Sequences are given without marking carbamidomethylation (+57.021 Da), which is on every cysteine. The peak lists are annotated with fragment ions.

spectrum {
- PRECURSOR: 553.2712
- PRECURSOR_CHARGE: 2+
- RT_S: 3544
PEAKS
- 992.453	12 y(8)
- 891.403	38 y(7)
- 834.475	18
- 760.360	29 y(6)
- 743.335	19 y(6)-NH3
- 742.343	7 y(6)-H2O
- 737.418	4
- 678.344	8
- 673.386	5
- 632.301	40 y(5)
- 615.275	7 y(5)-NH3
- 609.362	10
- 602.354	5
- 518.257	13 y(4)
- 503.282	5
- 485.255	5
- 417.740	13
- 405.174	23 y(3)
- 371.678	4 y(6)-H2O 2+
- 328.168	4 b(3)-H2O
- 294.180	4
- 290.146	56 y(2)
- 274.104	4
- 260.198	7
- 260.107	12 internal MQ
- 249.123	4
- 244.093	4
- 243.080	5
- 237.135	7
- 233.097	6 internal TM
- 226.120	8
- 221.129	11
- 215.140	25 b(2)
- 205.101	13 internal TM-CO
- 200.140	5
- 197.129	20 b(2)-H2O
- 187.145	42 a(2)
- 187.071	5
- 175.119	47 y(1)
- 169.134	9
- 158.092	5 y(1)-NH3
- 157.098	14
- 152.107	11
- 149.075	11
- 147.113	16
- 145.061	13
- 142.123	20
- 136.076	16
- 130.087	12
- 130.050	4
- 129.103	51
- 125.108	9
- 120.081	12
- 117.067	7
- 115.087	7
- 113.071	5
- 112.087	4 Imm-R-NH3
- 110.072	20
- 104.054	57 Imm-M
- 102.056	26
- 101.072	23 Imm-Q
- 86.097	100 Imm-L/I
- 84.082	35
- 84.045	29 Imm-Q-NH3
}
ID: LTMQNLN(deam)DR
Match confidence: tentative, 50%
Lower-ranked matches: ITMQNLN(deam)DR, tentative, 50%

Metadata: Organism(s): Homo sapiens. Conditions of this sample: material: colon mucosa biopsy (sigmoid); clinical group: healthy control; method: nanoLC C18, Q Exactive Plus, positive DDA, label-free. Digest: trypsin. Fragmentation = HCD.